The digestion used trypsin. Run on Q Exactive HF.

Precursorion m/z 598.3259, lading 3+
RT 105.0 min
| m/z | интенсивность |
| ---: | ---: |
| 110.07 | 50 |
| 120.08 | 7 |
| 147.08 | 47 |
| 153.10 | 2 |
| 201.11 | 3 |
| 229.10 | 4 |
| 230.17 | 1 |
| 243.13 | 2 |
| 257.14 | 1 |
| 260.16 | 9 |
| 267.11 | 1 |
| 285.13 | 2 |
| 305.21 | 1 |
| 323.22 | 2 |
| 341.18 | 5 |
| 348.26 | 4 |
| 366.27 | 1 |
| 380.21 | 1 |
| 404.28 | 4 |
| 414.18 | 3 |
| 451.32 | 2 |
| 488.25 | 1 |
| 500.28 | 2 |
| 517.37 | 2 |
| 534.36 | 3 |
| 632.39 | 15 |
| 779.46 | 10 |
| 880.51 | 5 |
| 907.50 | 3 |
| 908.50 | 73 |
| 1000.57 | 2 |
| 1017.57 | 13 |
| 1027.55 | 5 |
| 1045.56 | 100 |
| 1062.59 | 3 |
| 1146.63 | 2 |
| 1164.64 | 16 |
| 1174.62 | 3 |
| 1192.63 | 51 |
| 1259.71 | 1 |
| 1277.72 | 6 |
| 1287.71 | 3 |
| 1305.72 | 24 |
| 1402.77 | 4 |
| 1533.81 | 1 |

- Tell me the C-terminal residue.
  Glutamine, written Q.

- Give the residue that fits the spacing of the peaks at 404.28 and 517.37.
  The separation is 113.09, consistent with leucine or isoleucine (L/I) at residue mass 113.08.

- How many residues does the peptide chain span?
  12 residues long.

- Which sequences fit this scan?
  [+304.2071]-VLDFEHFLPMLQ (0.99)

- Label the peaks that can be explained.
  147.08 y1 +Q
260.16 y2 +L
488.25 y4 +PM
404.28 b1 +[+304.2071]-V
517.37 b2 +L
632.39 b3 +D
779.46 b4 +F
908.50 b5 +E
1045.56 b6 +H
1192.63 b7 +F
1305.72 b8 +L
1402.77 b9 +P
1533.81 b10 +M
243.13 y2-NH3
1027.55 b6-H2O
1174.62 b7-H2O
1287.71 b8-H2O
880.51 a5
1017.57 a6
1164.64 a7
1277.72 a8
201.11 PM-CO internal
229.10 PM internal
257.14 HF-CO internal
267.11 EH internal
285.13 HF internal
414.18 FEH internal
110.07 imm. H
120.08 imm. F
305.21 cleaved tag

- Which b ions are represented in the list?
  b1, b2, b3, b4, b5, b6, b7, b8, b9 and b10.

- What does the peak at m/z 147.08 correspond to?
  The peak at m/z 147.08 is the ion y1, which here means the last residue (Q), charge 1+.